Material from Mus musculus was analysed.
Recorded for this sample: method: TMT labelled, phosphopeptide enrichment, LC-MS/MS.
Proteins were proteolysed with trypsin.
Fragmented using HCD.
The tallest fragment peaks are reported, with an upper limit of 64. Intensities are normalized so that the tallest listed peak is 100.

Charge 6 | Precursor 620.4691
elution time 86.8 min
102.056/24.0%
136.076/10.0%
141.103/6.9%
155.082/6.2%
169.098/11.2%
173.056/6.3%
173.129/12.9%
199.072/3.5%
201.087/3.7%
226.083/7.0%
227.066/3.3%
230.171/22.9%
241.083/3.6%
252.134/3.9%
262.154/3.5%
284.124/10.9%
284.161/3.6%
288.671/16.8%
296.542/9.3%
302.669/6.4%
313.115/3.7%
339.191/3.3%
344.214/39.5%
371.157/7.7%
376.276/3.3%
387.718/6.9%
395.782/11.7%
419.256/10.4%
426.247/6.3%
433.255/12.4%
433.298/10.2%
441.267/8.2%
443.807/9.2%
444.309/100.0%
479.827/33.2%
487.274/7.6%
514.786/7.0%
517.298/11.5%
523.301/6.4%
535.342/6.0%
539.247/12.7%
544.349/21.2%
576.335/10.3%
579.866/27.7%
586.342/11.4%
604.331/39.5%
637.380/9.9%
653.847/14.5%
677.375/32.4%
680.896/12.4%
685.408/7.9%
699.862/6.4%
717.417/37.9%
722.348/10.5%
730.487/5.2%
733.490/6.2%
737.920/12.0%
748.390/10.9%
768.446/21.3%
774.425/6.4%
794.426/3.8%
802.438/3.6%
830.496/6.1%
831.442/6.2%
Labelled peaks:
m/z 376.276: y1 +K(+229.16)
m/z 433.298: y2 +G
m/z 395.782: y3(2+) +K(+229.16)
m/z 444.309: y4(2+) +P
m/z 296.542: y4(3+)
m/z 479.827: y5(2+) +A
m/z 544.349: y6(2+) +E
m/z 579.866: y7(2+) +A
m/z 637.380: y8(2+) +D
m/z 680.896: y9(2+) +S
m/z 737.920: y10(2+) +N
m/z 802.438: y11(2+) +E
m/z 344.214: b1 +(+229.16)-N
m/z 441.267: b2 +P
m/z 604.331: b3 +Y
m/z 717.417: b4 +L
m/z 830.496: b5 +L
m/z 535.342: y6-H2O(2+)
m/z 576.335: a3
m/z 141.103: AP-CO internal
m/z 169.098: AP internal
m/z 173.056: DG internal
m/z 201.087: AE internal
m/z 102.056: imm(E)
m/z 136.076: imm(Y)
m/z 230.171: intact tag
Peptide call: (+229.16)-NPYLLS(+79.97)EEEDGDGDASIENSDAEAPK(+229.16)GK(+229.16) (prob. 0.90); alternatively (+229.16)-NPYLLSEEEDGDGDAS(+79.97)IENSDAEAPK(+229.16)GK(+229.16) (prob. 0.05)
The peaks do not settle the modification site.
Chemical formula: C146[13C]12H249N35[15N]3O62P
Calculated mass: 3716.7551 Da
Precursor mass error: +4.3 ppm
Bonds covered: 16 of 27
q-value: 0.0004
Organism: Mus musculus
Precursor neutral mass: 3716.771 Da